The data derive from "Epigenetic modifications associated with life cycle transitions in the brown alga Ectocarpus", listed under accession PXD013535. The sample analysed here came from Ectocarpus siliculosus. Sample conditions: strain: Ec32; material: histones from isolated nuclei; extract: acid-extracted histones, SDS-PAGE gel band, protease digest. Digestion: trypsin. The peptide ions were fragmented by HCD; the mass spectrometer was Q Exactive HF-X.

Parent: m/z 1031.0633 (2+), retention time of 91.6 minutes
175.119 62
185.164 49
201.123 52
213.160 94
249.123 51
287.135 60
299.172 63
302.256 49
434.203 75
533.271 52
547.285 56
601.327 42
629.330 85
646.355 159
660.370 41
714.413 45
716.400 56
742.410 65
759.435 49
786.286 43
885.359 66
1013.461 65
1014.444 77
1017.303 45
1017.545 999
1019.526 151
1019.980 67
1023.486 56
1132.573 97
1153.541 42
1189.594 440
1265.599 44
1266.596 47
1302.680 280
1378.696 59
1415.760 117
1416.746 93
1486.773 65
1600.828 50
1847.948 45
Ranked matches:
1. IVFTNALLGDPGFLNSVQR, 99%
Mods: none; Intensity explained: 69%; Organism: Ectocarpus siliculosus; Order not shown by the fragments: I1-V2, F3-T4, N5-A6, P11-F13, L14-Q18
Marked peaks:
mz,ion
175.119,y1
185.164,a2
213.160,b2
249.123,internal FT
287.135,internal TNA
299.172,internal NAL
434.203,internal FTNA
629.330,b6-NH3
646.355,b6
716.400,y6
742.410,b7-NH3
759.435,b7
1017.545,y9
1132.573,y10
1189.594,y11
1302.680,y12
1415.760,y13
1600.828,y15